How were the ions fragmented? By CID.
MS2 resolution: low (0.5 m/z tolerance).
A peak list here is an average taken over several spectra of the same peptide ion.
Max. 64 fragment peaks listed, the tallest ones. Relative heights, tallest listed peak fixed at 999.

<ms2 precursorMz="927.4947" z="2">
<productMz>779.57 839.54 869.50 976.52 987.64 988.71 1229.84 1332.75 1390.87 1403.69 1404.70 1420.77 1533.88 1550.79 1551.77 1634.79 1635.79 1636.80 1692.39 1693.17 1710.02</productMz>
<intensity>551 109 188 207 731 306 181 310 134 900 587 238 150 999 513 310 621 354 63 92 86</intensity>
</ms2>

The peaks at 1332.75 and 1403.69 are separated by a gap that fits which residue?
The distance between the peaks is 70.94, which fits the residue mass of alanine (A), 71.04.

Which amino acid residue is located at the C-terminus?
Lysine, symbol K.

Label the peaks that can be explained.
{"779.57": "y5+", "839.54": "a4+", "976.52": "a5+", "987.64": "y7+", "988.71": "y7+ iso1", "1229.84": "y9+", "1332.75": "b9+", "1403.69": "b10+", "1404.70": "b10+ iso1"}

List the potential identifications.
* [+304.2054]-C[+57.0215]C[+57.0215]LEHAASVAK[+304.2054], probability 0.99

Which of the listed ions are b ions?
b9 and b10.

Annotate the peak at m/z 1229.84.
The peak at m/z 1229.84 is the ion y9+, which here means the last 9 residues (LEHAASVAK), charge 1+.

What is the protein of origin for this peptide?
Chaperonin 60 subunit beta 1, chloroplastic (CPN60B1, P21240), residues 559 to 569; it is shared, with other genes numbering 1.

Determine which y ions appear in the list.
y5, y7 and y9.